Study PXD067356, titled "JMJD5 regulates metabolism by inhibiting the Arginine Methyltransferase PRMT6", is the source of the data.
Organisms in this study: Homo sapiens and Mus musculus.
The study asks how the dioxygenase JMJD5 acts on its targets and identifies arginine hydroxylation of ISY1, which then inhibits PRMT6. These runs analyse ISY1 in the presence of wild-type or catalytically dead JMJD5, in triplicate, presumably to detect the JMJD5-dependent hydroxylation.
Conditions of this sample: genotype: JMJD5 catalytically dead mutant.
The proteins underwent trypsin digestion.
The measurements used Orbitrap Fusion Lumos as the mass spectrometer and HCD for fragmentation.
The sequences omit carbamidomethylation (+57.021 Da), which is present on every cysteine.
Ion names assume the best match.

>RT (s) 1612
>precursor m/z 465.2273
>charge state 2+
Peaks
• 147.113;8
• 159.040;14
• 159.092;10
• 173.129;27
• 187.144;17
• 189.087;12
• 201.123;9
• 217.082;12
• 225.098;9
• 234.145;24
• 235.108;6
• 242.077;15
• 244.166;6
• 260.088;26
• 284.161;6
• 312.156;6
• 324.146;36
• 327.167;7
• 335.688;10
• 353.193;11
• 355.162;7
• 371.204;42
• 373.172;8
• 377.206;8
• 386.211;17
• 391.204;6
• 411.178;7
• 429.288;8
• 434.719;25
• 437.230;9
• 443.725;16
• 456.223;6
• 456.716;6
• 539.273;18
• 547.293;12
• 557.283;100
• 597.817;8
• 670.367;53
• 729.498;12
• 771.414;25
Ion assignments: 147.113: y1, 234.145: y2, 371.204: y3, 557.283: y4, 670.367: y5, 335.688: y5^2+, 771.414: y6, 386.211: y6^2+, 159.040: b1, 260.088: b2, 373.172: b3, 353.193: y3-H2O, 539.273: y4-H2O, 377.206: y6-H2O^2+, 242.077: b2-H2O, 355.162: b3-H2O, 456.223: precursor-H2O^2+, 456.716: precursor-NH3^2+, 225.098: internal-HS, 324.146: internal-WH, 411.178: internal-WHS, 437.230: internal-LWH, 159.092: Imm-W
Ranked matches:
1) [Carbamyl]-DTLWHSK	90%
Calculated monoisotopic mass: 928.4403 Da
Precursor error: -0.3 ppm
Cleavages seen: 6 of 6
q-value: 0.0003
Taxon: Homo sapiens
Precursor neutral mass: 928.440 Da
Residues whose order the peaks leave open: none